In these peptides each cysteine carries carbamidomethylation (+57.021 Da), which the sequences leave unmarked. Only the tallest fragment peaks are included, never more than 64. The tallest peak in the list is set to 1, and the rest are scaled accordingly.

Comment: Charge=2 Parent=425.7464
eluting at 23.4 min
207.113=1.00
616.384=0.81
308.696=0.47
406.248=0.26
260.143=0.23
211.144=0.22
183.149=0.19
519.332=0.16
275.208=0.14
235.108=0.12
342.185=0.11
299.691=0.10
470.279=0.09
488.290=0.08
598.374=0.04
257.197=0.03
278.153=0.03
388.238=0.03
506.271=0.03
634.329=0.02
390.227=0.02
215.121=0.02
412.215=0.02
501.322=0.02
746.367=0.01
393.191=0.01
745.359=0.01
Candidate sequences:
* AYPIMKK 99%
PTMs: none
Molecular formula: C40H67N9O9S
Protein: NADH dehydrogenase-like protein (CTHT_0014320, G0S1P3)
Observed mass: 849.478 Da
Order taken from the database: none
Fragment ions: 183.149 int PI-CO | 207.113 a2 | 211.144 int PI | 235.108 b2 | 257.197 y2-H2O | 260.143 int MK | 275.208 y2 | 308.696 y5++ | 342.185 int PIM | 388.238 y3-H2O | 390.227 y6++ | 406.248 y3 | 470.279 int PIMK | 501.322 y4-H2O | 519.332 y4 | 616.384 y5

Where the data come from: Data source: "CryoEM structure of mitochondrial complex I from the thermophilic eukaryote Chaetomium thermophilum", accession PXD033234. Species: Thermochaetoides thermophila. Mitochondrial complex I was purified from the thermophilic fungus Chaetomium thermophilum for a cryo-EM structure study. A single proteomic run checks the protein composition of the purified complex. Sample details: material: purified mitochondrial complex I. Digestion: trypsin. The mass spectrometer used was Orbitrap Fusion Lumos, with HCD as the fragmentation method.